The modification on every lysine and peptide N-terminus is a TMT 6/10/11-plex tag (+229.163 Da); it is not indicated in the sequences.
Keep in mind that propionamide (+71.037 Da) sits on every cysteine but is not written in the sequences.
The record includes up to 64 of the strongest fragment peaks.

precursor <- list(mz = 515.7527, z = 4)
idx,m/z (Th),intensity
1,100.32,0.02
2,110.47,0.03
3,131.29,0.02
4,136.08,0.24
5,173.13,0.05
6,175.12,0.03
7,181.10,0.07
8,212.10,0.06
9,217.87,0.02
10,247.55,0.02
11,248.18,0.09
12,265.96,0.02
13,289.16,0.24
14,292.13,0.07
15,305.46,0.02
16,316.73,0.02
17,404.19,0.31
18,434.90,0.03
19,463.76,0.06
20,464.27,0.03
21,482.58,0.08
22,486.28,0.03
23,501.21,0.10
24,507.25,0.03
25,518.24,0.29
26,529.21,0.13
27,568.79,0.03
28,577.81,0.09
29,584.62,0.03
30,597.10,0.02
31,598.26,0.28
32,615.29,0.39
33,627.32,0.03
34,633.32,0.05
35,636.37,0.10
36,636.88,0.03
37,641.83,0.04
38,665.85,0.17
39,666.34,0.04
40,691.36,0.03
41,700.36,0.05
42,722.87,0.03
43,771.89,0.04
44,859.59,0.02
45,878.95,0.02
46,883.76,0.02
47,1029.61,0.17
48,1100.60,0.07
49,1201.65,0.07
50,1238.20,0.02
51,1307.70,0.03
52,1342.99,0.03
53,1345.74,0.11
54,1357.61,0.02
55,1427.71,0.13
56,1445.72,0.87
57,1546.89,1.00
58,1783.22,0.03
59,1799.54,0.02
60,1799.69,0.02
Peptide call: YQLSIHETEDPNDNR (99%)
Calculated mass: 2058.9810 Da
Bonds covered: 9 of 14
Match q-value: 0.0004
Protein: Sodium/potassium-transporting ATPase subunit alpha-3 (Atp1a3, Q6PIC6)
Taxon: Mus musculus
Annotation: 136.08 = imm(Y) | 175.12 = y1 | 212.10 = int PN | 289.16 = y2 | 404.19 = y3 | 486.28 = b6(2+) | 501.21 = y4-NH3 | 518.24 = y4 | 598.26 = y5-NH3 | 615.29 = y5 | 665.85 = b9(2+) | 771.89 = b11(2+) | 1100.60 = b7 | 1201.65 = b8 | 1427.71 = b10-H2O | 1445.72 = b10

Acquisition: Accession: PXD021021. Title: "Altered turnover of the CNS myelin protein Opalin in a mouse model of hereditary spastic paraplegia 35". The biological source of the sample is Mus musculus. Experimental condition: material: brain myelin; mixed conditions: wild type and FA2H knockout at 6, 13 and 17 months. Digest: trypsin. The instrument used was LTQ Orbitrap Velos. Charge deconvolution was applied to those fragments whose charge was readable.